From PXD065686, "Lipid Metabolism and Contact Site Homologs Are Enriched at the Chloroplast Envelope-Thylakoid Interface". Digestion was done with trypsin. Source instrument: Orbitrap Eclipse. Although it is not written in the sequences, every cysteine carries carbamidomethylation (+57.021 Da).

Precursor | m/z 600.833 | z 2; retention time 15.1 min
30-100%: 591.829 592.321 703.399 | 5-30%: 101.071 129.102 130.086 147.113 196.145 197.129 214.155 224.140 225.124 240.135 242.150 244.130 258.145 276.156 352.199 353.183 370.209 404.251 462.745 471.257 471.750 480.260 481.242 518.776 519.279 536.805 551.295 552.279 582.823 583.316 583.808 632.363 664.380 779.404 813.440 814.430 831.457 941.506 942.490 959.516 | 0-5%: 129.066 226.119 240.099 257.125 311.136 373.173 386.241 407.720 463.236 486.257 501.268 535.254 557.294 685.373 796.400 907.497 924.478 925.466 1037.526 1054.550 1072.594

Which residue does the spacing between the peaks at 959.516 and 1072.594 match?
A residue mass of 113.084, that of leucine or isoleucine (L/I), matches the observed gap of 113.078.

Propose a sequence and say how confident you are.
QLQQAIDKEK
Est. probability: 0.99

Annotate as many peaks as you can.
{"a1": 101.071, "y1-H2O": 129.102, "y1-NH3": 130.086, "y1": 147.113, "a2": 214.155, "b2-H2O": 224.140, "b2-NH3": 225.124, "b2": 242.150, "DK internal": 244.130, "QQ internal": 257.125, "y2-H2O": 258.145, "y2": 276.156, "y6++": 352.199, "b3-NH3": 353.183, "b3": 370.209, "DKE internal": 373.173, "y3-H2O": 386.241, "y3": 404.251, "y7-NH3++": 407.720, "y8-H2O++": 471.257, "y8-NH3++": 471.750, "y8++": 480.260, "b4-NH3": 481.242, "IDKE internal": 486.257, "y4-H2O": 501.268, "b9-H2O++": 518.776, "y4": 519.279, "y9++": 536.805, "b5-H2O": 551.295, "b5-NH3": 552.279, "precursor-H2O++": 591.829, "precursor-NH3++": 592.321, "y5": 632.363, "b6-H2O": 664.380, "y6": 703.399, "b7-H2O": 779.404, "y7-H2O": 813.440, "y7-NH3": 814.430, "y7": 831.457, "b8-H2O": 907.497, "y8-H2O": 941.506, "y8-NH3": 942.490, "y8": 959.516, "b9-NH3": 1037.526, "b9": 1054.550, "y9": 1072.594}